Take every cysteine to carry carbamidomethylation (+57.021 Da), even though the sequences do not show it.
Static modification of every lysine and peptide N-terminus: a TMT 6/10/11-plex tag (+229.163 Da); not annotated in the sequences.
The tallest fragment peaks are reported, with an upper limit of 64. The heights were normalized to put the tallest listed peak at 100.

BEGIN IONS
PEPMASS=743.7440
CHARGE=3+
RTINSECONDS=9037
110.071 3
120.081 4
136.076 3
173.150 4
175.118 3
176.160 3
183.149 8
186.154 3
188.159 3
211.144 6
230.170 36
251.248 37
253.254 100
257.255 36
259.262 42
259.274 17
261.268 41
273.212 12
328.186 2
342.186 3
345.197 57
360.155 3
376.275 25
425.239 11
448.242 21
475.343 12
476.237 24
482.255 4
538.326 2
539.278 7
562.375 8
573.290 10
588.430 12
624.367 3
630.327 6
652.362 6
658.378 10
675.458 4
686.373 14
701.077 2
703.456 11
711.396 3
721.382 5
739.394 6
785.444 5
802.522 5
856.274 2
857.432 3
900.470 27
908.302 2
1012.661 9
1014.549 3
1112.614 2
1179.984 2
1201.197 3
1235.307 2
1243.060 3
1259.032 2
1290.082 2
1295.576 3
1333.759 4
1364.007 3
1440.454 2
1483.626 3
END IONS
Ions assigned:
- 376.28: y1 +K
- 475.34: y2 +V
- 562.38: y3 +S
- 675.46: y4 +L
- 345.20: b1 +D
- 482.26: b2 +H
- 539.28: b3 +G
- 652.36: b4 +L
- 739.39: b5 +S
- 721.38: b5-H2O
- 624.37: a4
- 711.40: a5
- 110.07: imm. H
- 120.08: imm. F
- 230.17: tag ion
Leading candidate: DHGLSPFDDEVLLSVK
Assignment confidence: 0.99
Elemental formula: C95[13C]8H163N21[15N]2O31
Precursor error: +0.3 ppm
Intensity explained: 25%
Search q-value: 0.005
Protein: NADPH2:quinone reductase (MGAL_10B038593, A0A8B6F1K9)
Location: 39-54
Residues whose order the peaks leave open: P6-L12
Probably mixed in: DMPIVDLVK [z=2] - b2 476.24, b3 573.29, y3 588.43, b4 686.37, y4 703.46, b5 785.44, y5 802.52, b6 900.47, y7 1012.66, b8 1112.61

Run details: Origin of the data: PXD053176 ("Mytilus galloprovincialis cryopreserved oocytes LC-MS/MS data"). The sample was sourced from Mytilus galloprovincialis. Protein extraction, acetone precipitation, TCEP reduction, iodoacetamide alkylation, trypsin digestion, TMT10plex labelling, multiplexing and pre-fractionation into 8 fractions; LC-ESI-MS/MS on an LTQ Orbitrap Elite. Sample details: material: oocytes; multiplexed conditions: seawater control, DMSO 1.5 M, ethylene glycol 1.5 M, each cryoprotectant with flash freezing or monitored slow freezing; fraction: 4. The protease used was trypsin. Spectrometer: LTQ Orbitrap Elite.